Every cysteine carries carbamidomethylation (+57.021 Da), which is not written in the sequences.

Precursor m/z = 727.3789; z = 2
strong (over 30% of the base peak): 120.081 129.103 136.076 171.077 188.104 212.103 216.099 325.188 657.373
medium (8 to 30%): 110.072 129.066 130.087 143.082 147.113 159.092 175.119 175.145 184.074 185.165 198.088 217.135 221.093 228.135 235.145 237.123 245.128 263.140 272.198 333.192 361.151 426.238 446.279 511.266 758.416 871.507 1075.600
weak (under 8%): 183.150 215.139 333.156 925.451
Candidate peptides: {"NTYGFLTPNLWK": "very high, 99%"}
Modifications: none
Formula: C70H100N16O18
Precursor error: +2.1 ppm
Matched intensity: 74%
Cleavages seen: 8 of 11
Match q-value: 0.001
Protein match: Small ribosomal subunit protein uS5 (NCU06047, Q7S503)
Species: Neurospora crassa
Order taken from the database: N1-T2, G4-F5, P8-N9
Peak annotations:
| m/z | ion |
|---|---|
| 136.076 | immonium Y |
| 657.373 | y5 |
| 120.081 | immonium F |
| 188.104 | a2 |
| 325.188 | int. PNL |
| 216.099 | b2 |
| 129.103 | y1-H2O |
| 212.103 | int. PN |
| 333.192 | y2 |
| 198.088 | b2-H2O |
| 758.416 | y6 |
| 159.092 | immonium W |
| 147.113 | y1 |
| 228.135 | int. NL |
| 361.151 | b3-H2O |
| 446.279 | y3 |
| 1075.600 | y9 |
| 511.266 | int. PNLW |
| 871.507 | y7 |
| 426.238 | int. LTPN |
| 130.087 | y1-NH3 |
| 221.093 | int. YG |
| 215.139 | int. LT |

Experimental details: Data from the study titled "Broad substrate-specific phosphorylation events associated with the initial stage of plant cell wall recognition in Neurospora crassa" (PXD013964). Biological source: Neurospora crassa. Experimental condition: strain: FGSC 2489; genotype: wild type; medium: Vogel's salts, pre-grown on 2% sucrose; treatment: cellobiose; dose: 0.5%; time: 2 minute. Protease for the digest: trypsin. Spectrometer: Q Exactive.